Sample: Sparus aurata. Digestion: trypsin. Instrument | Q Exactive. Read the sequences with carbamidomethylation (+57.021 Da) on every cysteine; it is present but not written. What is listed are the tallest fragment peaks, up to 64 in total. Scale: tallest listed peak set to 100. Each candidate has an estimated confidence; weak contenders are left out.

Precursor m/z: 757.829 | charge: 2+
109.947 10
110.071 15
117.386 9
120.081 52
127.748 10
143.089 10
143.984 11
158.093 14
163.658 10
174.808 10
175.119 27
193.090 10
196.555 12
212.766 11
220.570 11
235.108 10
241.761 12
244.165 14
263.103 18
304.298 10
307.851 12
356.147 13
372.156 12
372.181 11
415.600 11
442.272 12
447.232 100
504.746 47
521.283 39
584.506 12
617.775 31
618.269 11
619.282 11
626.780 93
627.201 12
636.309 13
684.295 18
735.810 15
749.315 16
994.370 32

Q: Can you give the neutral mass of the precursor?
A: M = (m/z − 1.00728) × 2 = 1513.643 Da.

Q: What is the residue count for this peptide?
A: Residue count: 12.

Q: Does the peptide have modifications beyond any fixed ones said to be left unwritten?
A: None.

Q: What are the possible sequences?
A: FDEDDTRDAQFR (very strong, 99%)

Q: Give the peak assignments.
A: y1 +R at 175.119, y4 +AQF at 521.283, y5 +D at 636.309, y7(2+) +TR at 447.232, y8(2+) +D at 504.746, y10(2+) +ED at 626.780, y11(2+) +D at 684.295, b2 +FD at 263.103, b8 at 994.370, y1-NH3 at 158.093, y5-NH3 at 619.282, y10-H2O(2+) at 617.775, y10-NH3(2+) at 618.269, a2 at 235.108, precursor-NH3(2+) at 749.315, imm F at 120.081

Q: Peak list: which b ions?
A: b2 and b8.

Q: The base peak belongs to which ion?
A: The identity of the m/z 447.232 peak is y7(2+): the last 7 residues (TRDAQFR), charge 2+.

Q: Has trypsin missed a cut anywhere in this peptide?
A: missed=1; after R7.

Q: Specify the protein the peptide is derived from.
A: Serpin B6 (LOC115569725, A0A671Z2S5), residues 215 to 226.